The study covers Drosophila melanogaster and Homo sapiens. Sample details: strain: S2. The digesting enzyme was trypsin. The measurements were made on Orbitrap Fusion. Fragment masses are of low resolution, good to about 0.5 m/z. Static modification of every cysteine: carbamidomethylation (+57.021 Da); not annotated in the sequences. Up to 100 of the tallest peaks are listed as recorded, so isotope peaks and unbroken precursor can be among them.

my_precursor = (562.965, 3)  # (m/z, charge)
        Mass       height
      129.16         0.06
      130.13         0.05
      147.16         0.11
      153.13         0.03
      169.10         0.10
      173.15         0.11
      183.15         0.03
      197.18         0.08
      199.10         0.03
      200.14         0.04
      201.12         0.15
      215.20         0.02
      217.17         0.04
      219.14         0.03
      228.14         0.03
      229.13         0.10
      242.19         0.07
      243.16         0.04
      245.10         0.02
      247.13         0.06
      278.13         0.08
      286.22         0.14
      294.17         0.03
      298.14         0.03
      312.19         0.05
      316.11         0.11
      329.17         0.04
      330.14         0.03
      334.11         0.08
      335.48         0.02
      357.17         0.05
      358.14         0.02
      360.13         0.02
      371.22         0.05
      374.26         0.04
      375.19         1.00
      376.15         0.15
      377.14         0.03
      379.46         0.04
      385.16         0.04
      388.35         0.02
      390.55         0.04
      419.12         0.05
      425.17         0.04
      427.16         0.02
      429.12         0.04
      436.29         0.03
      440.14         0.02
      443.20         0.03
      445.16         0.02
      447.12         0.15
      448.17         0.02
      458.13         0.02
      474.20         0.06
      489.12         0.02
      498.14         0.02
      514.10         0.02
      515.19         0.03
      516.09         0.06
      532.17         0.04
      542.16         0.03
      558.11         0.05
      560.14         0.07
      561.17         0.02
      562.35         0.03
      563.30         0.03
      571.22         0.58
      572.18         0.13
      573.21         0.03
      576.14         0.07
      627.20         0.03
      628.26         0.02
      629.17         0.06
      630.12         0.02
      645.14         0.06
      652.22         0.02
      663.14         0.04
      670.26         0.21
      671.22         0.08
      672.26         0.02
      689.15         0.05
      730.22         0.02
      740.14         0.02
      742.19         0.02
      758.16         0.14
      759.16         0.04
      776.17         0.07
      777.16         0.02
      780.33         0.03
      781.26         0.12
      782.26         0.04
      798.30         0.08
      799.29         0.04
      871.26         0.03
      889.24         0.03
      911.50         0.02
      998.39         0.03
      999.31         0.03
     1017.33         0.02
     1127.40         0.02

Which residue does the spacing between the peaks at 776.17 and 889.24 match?
Subtraction gives 113.07, which matches the residue mass of leucine or isoleucine (L/I) (113.08).

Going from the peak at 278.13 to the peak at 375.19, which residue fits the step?
Here the gap is 97.06, a match for proline (P) with its residue mass of 97.05.

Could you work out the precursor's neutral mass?
Using (m/z − 1.00728) × 3, the mass is 1685.873 Da.

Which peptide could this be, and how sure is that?
ISDMIESLQVPVPMK (near certain, 99%)

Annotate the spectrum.
y1 (147.16), a2 (173.15), b2 (201.12), y2 (278.13), y5^2 (286.22), b3 (316.11), y3 (375.19), y3+i (376.15), b4 (447.12), b4+i (448.17), y4 (474.20), b5 (560.14), b5+i (561.17), y5 (571.22), y5+i (572.18), y6 (670.26), b6 (689.15), b7-H2O (758.16), b7-H2O+i (759.16), b7 (776.17), b7+i (777.16), y7 (798.30), y7+i (799.29), b8 (889.24), y8 (911.50), y9 (998.39), b9 (1017.33), y10 (1127.40)

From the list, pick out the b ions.
b2, b3, b4, b5, b6, b7, b8 and b9.

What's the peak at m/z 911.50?
The peak at m/z 911.50 is the ion y8, which here means the last 8 residues (LQVPVPMK), charge 1+.

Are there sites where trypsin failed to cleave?
Zero missed sites.